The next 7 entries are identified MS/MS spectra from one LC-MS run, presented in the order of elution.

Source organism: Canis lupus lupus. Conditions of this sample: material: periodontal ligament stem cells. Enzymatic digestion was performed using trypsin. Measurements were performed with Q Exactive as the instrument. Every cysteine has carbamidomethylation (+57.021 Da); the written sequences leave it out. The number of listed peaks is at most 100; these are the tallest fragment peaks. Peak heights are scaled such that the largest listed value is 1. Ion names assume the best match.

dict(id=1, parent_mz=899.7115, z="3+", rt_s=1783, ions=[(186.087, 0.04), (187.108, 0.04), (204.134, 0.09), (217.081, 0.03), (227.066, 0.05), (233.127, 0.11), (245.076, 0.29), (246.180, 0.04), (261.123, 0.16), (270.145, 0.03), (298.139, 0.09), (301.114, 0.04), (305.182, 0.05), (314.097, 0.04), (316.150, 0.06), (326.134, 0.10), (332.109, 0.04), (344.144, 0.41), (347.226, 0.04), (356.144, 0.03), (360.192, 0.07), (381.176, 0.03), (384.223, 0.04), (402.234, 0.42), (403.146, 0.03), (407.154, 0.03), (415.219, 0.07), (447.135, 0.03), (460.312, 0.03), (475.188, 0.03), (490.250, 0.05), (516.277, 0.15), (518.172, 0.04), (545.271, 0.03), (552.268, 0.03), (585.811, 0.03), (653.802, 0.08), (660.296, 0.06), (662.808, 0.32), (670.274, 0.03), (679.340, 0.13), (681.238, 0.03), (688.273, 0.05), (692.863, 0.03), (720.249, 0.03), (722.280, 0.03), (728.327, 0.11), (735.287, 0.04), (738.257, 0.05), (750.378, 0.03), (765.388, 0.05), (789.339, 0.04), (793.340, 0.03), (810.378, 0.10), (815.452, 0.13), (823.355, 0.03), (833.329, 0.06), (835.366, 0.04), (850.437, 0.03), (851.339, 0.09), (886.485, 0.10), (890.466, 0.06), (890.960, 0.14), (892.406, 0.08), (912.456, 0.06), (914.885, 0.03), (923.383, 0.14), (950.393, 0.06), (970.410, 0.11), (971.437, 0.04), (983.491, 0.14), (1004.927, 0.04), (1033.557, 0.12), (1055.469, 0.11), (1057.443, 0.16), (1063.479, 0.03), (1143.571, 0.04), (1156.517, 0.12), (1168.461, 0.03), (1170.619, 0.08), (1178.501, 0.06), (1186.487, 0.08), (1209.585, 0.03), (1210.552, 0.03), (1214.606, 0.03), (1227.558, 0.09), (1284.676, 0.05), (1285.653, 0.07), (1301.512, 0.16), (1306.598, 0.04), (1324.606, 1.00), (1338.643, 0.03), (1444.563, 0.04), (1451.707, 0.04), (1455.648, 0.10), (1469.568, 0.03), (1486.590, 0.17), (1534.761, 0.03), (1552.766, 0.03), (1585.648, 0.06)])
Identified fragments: y4 (402.234) | y13 (1486.590) | y9 (1057.443) | y11 (1301.512) | y5 (516.277) | y16(2+) (923.383) | y6 (679.340) | y8 (970.410) | y7 (810.378) | y2 (204.134) | b8 (851.339) | IDS-H2O internal (298.139) | y10 (1186.487) | PYV internal (360.192) | PYVGQD internal (660.296) | y14 (1585.648) | IDS internal (316.150) | b8-H2O (833.329) | b7 (688.273) | y3 (305.182) | DSE internal (332.109) | y17(2+) (1004.927) | y4-H2O (384.223) | y13-NH3(2+) (735.287) | y2-NH3 (187.108) | DSE-H2O internal (314.097) | GQD internal (301.114) | SEDA internal (403.146) | PYVGQ internal (545.271) | b7-H2O (670.274) | DSED internal (447.135) | y14(2+) (793.340) | y16-NH3(2+) (914.885) | y13-NH3 (1469.568)
Candidates:
1) GIDSEDAYPYVGQDESCMYNPTGK with an M+1 precursor	0.99
Elemental formula: C114H166N28O44S2
Source protein: Cathepsin K (CTSK, Q3ZKN1)
Residues: 195-218
Taxon: Canis lupus

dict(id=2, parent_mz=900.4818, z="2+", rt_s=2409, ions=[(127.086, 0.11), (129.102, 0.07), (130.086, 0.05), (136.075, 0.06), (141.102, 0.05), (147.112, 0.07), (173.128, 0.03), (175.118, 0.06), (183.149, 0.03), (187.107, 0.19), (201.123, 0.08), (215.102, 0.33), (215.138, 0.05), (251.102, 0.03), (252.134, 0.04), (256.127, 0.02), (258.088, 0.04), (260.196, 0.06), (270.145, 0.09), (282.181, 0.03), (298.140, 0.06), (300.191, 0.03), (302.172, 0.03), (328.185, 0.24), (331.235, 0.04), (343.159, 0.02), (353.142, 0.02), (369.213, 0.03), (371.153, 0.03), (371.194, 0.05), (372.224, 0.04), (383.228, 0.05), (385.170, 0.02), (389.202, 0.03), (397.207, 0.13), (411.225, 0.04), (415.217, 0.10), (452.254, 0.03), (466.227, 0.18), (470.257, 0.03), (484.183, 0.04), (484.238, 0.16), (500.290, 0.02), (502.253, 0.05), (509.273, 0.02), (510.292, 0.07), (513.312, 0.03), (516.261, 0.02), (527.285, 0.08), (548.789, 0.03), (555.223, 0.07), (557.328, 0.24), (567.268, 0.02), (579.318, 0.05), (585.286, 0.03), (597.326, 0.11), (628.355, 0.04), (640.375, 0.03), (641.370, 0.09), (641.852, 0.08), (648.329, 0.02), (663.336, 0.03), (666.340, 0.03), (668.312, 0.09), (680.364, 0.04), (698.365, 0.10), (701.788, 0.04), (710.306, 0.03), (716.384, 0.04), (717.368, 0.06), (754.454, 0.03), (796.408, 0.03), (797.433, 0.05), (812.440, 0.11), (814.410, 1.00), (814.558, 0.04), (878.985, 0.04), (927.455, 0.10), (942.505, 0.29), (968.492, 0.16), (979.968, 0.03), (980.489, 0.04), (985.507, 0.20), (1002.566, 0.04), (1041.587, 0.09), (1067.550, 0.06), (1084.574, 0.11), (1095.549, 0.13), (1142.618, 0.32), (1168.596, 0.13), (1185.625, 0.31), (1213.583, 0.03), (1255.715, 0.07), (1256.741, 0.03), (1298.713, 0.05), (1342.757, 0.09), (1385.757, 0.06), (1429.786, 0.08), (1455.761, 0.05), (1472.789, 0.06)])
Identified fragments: y7 (814.410) | b2 (215.102) | y10 (1185.625) | y5 (557.328) | b3 (328.185) | y8 (985.507) | a2 (187.107) | b5-H2O (484.238) | y8-NH3 (968.492) | y10-NH3 (1168.596) | b4-H2O (397.207) | y9 (1084.574) | b6-H2O (597.326) | b4 (415.217) | b7-H2O (698.365) | LS internal (201.123) | y1 (147.112) | PCPEA internal (555.223) | y1-H2O (129.102) | y2 (260.196) | y13 (1472.789) | y9-NH3 (1067.550) | y6 (717.368) | y12 (1385.757) | PEA internal (298.140) | y11 (1298.713) | b5 (502.253) | y1-NH3 (130.086) | IT internal (215.138) | b8-H2O (797.433) | y13-NH3 (1455.761) | PEAI internal (411.225) | PC internal (258.088) | y3 (331.235) | PCPE internal (484.183) | TVK[+43.0058] internal (372.224) | b7 (716.384) | y7-H2O (796.408) | SIT internal (302.172) | LS-CO internal (173.128) | a3 (300.191) | SSIT internal (389.202)
Candidates:
1) DVLSSITVK[+43.0058]PCPEAIK	0.90
Elemental formula: C78H134N20O26S
Source protein: Tetraspanin (CD9, A0A8C0TCZ9)
Residues: 193-208
Taxon: Canis lupus

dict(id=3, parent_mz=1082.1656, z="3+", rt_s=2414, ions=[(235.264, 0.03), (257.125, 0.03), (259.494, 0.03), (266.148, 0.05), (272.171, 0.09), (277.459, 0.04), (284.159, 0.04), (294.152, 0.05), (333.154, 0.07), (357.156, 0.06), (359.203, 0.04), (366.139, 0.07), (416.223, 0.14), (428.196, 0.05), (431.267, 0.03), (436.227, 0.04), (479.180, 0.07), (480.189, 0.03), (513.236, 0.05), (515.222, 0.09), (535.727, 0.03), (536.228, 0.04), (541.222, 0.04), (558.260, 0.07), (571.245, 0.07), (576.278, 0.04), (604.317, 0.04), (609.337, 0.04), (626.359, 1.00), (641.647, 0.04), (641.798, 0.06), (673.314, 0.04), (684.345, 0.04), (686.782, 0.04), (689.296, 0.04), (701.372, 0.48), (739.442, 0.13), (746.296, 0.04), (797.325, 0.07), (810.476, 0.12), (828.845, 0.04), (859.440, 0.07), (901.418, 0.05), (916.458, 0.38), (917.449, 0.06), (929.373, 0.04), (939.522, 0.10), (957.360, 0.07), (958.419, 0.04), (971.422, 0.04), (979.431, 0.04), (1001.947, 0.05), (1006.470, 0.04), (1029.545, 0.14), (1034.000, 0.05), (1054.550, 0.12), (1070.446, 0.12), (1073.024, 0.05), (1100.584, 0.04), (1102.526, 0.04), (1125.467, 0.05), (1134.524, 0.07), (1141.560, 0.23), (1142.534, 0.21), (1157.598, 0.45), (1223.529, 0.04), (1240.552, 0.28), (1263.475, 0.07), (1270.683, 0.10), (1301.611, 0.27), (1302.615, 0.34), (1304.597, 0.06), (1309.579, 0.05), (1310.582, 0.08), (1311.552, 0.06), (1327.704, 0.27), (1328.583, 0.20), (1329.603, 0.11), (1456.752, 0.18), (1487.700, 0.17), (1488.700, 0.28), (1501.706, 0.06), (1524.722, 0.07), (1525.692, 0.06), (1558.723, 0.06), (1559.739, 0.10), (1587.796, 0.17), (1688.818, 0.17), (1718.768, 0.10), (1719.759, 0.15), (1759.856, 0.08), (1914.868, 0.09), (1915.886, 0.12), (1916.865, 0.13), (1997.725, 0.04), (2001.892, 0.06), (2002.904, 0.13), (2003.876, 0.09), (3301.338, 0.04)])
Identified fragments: y6 (626.359) | y12 isotope (1302.615) | b11 (1240.552) | y13 isotope (1488.700) | y12 (1301.611) | y13 (1487.700) | y15 isotope (1719.759) | y4 (416.223) | y7 (739.442) | y18 isotope (2002.904) | y8 (810.476) | b9 (1070.446) | y10 (1054.550) | y17 isotope (1915.886) | y14 isotope (1559.739) | y9 (939.522) | y15 (1718.768) | y17 (1914.868) | y2 (272.171) | b12-H2O isotope (1310.582) | b10(2+) (571.245) | b8 (957.360) | b7 (797.325) | b8(2+) (479.180) | y18 (2001.892) | PVC internal (357.156) | y14 (1558.723) | VSP-H2O internal (266.148) | b12-H2O (1309.579) | PVCA internal (428.196) | b3 (294.152) | VSP internal (284.159) | y3 (359.203) | b9(2+) isotope (536.228) | a8 (929.373) | b5 (541.222) | y6-NH3 (609.337) | b11-NH3 (1223.529) | b9(2+) (535.727)
Candidates:
1) GVHSCQQCLAVSPVCAWCSDEALPLGSPR with an M+3 precursor	0.99
Elemental formula: C135H213N41O44S4

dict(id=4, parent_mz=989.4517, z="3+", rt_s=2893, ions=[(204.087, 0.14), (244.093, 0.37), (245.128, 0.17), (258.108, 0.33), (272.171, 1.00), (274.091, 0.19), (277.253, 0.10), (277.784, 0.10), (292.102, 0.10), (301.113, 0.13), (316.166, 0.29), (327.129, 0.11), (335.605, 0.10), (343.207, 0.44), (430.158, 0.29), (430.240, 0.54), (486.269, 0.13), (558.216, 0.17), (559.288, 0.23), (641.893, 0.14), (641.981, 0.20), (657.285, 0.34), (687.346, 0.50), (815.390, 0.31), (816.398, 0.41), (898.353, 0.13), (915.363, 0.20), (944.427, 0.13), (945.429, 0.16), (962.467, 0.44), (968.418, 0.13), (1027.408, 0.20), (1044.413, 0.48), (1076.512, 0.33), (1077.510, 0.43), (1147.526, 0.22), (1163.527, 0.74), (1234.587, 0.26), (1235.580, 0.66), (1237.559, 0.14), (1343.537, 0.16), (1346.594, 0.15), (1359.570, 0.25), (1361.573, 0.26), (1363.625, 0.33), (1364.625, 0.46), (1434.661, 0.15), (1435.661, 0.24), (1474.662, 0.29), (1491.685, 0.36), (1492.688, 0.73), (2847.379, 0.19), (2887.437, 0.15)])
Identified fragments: y2 (272.171) | y14 isotope (1492.688) | y11 isotope (1235.580) | y4 (430.240) | y6 (687.346) | b10 (1044.413) | y12 isotope (1364.625) | y3 (343.207) | y8 (962.467) | y9 isotope (1077.510) | y7 isotope (816.398) | b2 (244.093) | y14 (1491.685) | b7 (657.285) | QE internal (258.108) | y9 (1076.512) | y12 (1363.625) | y7 (815.390) | y14-NH3 (1474.662) | PFA internal (316.166) | b4 (430.158) | y11 (1234.587) | b13 (1359.570) | y13 isotope (1435.661) | y5 (559.288) | b9 (915.363) | PF internal (245.128) | b6 (558.216) | y13 (1434.661) | y12-NH3 (1346.594) | PFALG internal (486.269) | b9-NH3 (898.353) | b3 (301.113)
Candidates:
1) DQGEAGVEEEPFALGAEASNFQQESAPR with an M+3 precursor	0.99
Elemental formula: C125H187N35O49
Source protein: Synaptopodin (SYNPO, A0A8C0QHT8)
Residues: 651-678
Taxon: Canis lupus

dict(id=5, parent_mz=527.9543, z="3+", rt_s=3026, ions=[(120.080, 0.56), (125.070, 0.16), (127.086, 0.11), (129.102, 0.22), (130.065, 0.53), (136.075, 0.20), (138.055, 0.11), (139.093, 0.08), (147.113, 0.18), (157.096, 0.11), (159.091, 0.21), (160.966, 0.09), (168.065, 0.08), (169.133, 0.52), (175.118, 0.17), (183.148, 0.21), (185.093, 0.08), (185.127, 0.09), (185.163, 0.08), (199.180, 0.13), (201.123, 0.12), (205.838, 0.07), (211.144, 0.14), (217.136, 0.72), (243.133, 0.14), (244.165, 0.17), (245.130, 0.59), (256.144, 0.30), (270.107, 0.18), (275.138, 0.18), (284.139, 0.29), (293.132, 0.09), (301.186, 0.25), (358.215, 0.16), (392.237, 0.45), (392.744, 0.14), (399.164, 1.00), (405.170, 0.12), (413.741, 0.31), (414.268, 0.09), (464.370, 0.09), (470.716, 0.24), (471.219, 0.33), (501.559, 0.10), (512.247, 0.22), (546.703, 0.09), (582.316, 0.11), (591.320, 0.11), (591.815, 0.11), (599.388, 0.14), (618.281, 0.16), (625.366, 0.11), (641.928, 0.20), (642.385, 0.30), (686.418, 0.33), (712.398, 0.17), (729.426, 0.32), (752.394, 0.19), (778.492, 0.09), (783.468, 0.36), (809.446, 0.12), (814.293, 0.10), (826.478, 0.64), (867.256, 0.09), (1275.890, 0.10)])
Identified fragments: PWD internal (399.164) | a2 (217.136) | y8 (826.478) | b2 (245.130) | y7 (729.426) | y8(2+) (413.741) | y6 (642.385) | y3 (301.186) | LPWD internal (512.247) | y1-H2O (129.102) | imm. W (159.091) | y1 (147.113) | y2 (244.165) | y7-NH3 (712.398) | b3 (358.215) | y8-NH3 (809.446) | y6-NH3 (625.366) | y4 (414.268)
Candidates:
1) IMLPWDPSGK[+43.0058]IGPK	0.90
Elemental formula: C73H116N18O19S
Source protein: Small ribosomal subunit protein uS3 (RPS3, E2RH47)
Residues: 188-201
Taxon: Canis lupus

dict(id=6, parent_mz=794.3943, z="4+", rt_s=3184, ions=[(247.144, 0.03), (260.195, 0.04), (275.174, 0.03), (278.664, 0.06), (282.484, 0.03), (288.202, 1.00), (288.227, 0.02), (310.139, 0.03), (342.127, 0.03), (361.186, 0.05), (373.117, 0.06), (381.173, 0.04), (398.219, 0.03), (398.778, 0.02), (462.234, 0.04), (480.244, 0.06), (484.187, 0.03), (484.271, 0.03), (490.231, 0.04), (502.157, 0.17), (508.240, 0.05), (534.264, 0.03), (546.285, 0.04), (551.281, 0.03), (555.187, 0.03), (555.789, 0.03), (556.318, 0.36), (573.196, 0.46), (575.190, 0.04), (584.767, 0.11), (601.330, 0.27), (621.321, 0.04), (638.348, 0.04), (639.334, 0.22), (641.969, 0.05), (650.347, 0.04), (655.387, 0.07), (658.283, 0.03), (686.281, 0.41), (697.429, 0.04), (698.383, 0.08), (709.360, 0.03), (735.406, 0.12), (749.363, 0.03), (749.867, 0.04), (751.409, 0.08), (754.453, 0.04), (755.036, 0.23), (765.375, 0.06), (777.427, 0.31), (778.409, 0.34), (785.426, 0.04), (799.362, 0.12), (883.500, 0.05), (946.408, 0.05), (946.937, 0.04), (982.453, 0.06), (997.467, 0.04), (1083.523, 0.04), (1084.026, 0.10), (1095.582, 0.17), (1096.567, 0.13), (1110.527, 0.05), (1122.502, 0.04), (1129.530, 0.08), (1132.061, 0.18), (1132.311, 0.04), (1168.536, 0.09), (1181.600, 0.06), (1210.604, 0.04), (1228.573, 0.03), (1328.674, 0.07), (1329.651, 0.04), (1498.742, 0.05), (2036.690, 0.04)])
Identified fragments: b5 (573.196) | b6 (686.281) | y5 (556.318) | y21(3+) (755.036) | y21(2+) (1132.061) | b4 (502.157) | y10 (1095.582) | b7 (799.362) | y6 (655.387) | y25-NH3(2+) (1328.674) | PPDAV internal (480.244) | b3 (373.117) | y5(2+) (278.664) | y8 (883.500) | y13 (1498.742) | y11 (1210.604) | y13(2+) (749.867) | y7 (754.453) | PPDA internal (381.173) | y20(2+) (1083.523) | PPDAVA internal (551.281) | PDE internal (342.127) | a6 (658.283) | b5-H2O (555.187) | PPD internal (310.139)
Candidates:
1) [+26.0157]-CGEEALIIPPDAVAVDCKDPDEVVPVGQR	0.90

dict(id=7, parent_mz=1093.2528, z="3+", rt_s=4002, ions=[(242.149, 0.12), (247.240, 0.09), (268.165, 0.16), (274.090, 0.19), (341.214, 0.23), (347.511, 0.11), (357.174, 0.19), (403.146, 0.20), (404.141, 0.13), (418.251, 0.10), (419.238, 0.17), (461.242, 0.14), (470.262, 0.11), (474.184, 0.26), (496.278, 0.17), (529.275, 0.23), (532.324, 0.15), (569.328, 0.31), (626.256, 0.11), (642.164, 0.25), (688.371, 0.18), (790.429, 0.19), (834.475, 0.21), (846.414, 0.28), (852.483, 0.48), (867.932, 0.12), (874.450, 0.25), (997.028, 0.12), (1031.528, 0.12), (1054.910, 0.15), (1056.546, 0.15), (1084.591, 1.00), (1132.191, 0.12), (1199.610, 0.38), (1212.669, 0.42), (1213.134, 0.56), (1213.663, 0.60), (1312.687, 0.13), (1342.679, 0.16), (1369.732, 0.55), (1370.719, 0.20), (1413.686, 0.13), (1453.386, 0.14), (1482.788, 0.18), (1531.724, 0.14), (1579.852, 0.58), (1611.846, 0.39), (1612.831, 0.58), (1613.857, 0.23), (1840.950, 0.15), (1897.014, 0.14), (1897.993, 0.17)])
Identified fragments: y9 (1084.591) | y14 (1579.852) | y22(2+) (1213.134) | y12 (1369.732) | b8 (852.483) | y10 (1199.610) | b5 (569.328) | y7 (874.450) | PGVFQ internal (529.275) | b3 (341.214) | b8-H2O (834.475) | y14(2+) (790.429) | QLD internal (357.174) | y13 (1482.788) | y6 (688.371) | PLGID internal (496.278) | PLG internal (268.165) | y17 (1897.014) | y4 (461.242) | y11 (1312.687) | LQ internal (242.149) | LQLD internal (470.262)
Candidates:
1) VLQLDPSVPGVFQGPYPLGIDPIWNLATNR with an M+1 precursor	0.90
Elemental formula: C153H234N38O42
Source protein: V-type proton ATPase subunit a (ATP6V0A2, A0A8C0TK26)
Residues: 514-543
Taxon: Canis lupus